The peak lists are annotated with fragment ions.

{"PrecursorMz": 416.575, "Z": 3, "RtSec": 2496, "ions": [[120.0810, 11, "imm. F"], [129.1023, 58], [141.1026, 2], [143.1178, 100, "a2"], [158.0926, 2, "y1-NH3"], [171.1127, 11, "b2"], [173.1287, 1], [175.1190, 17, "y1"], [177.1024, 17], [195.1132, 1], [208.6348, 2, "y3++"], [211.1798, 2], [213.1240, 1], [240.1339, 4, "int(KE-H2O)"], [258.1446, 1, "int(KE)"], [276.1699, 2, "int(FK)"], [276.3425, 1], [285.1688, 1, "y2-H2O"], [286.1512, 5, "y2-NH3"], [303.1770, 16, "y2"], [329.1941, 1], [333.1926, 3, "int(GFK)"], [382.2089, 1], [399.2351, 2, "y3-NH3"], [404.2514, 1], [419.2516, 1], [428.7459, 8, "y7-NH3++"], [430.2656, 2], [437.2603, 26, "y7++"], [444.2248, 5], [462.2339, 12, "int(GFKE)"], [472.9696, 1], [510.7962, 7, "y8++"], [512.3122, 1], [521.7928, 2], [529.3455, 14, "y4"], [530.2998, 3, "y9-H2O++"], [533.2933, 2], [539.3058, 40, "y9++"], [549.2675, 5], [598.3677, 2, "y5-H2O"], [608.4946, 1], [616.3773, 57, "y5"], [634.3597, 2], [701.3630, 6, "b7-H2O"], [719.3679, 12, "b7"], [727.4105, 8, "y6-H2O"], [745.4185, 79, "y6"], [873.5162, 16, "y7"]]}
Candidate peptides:
1. GIGFKESILQR, near certain
Modified residues: none | Chemical formula: C56H94N16O16 | Monoisotopic mass: 1246.7034 Da | Matched intensity: 81% | Bond coverage: 9 of 10 | Source protein: Esterase OVCA2 (OVCA2, Q8WZ82) | Location: 155-165 | Protein's organism: Homo sapiens | Precursor neutral mass: 1246.703 Da | Stretches of unproven order: G1-I2

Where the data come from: Material from Homo sapiens was analysed. Cleaved with trypsin. Fragmentation: HCD.